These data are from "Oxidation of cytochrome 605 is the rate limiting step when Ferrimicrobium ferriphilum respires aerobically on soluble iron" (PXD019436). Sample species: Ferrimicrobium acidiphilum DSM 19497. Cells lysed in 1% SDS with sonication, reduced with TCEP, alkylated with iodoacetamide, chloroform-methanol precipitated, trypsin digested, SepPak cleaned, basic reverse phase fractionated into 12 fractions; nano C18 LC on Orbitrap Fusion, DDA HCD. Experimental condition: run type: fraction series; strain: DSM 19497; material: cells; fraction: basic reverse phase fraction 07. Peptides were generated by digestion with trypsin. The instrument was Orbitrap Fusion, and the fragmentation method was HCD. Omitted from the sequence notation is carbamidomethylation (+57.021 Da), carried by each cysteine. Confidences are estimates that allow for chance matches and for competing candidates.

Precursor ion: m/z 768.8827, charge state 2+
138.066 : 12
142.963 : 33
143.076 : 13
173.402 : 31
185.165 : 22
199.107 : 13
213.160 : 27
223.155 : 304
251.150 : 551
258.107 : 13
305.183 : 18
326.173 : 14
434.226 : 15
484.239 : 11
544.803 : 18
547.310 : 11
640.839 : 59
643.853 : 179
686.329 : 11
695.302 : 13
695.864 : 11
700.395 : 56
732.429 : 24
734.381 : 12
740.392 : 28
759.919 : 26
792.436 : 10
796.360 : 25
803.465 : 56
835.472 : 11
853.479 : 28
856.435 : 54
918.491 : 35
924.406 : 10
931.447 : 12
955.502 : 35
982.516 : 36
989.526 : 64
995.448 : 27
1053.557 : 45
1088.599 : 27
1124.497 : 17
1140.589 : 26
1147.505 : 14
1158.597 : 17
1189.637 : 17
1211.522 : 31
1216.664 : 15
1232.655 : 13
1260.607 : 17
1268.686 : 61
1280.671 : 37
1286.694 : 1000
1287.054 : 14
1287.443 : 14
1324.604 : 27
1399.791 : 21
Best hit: LVLSEAQTSM[+15.9949]NEAK
P(correct): 0.90
PTMs: oxidation on M10
Molecular formula: C63H109N17O25S
Theoretical neutral mass: 1535.7501 Da
Error: +0.5 ppm
Matched intensity: 6%
Cleavages seen: 6 of 13
Protein match: DUF2017 domain-containing protein (FEAC_26390, A0A0D8FR40)
Protein positions: 104-117
Taxon: Ferrimicrobium acidiphilum
Precursor neutral mass: 1535.751 Da
Residues the ladder does not order: L1-V2, Q7-T8, S9-K14
Peak identities: 695.302: y6, 924.406: y8, 995.448: y9, 1124.497: y10, 1211.522: y11, 1324.604: y12, 213.160: b2, 931.447: y9-CH4SO, 1260.607: y12-CH4SO, 185.165: a2